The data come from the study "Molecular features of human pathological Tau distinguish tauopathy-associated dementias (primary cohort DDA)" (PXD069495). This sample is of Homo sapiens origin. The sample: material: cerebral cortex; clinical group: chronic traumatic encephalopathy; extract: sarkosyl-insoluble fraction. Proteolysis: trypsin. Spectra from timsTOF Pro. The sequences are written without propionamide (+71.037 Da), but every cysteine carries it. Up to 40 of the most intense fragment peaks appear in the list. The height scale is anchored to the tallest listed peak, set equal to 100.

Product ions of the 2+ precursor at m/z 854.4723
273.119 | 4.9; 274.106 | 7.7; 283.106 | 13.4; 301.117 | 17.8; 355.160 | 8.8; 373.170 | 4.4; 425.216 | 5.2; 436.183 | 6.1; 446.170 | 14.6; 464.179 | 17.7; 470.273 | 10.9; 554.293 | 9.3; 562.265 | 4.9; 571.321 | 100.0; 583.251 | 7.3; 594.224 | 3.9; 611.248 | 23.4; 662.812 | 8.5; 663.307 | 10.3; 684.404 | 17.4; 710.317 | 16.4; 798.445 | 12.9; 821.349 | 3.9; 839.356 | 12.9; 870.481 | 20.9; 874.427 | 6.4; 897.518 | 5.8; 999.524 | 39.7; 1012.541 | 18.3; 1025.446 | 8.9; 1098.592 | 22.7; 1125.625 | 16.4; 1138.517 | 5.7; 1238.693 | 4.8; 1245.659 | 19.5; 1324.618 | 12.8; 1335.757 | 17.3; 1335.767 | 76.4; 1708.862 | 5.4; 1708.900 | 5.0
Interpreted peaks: y4 (470.273) | y7 +TNL (798.445) | y8 +V (897.518) | y9 +D (1012.541) | y10 +I (1125.625) | y11 +L (1238.693) | y12 +P (1335.767) | b3 +DAS (274.106) | b4 +V (373.170) | b4-H2O (355.160)
Proposed sequence: DASVPLIDVTNLPTPR, 0.98
Modifications: none
Molecular formula: C75H126N20O25
Calculated monoisotopic mass: 1706.9203 Da
Mass error: +5.7 ppm
Share of listed intensity explained: 26%
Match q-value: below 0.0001
Protein: Exocyst complex component 4 (EXOC4, Q96A65)
Residues: 224-239
Taxon: Homo sapiens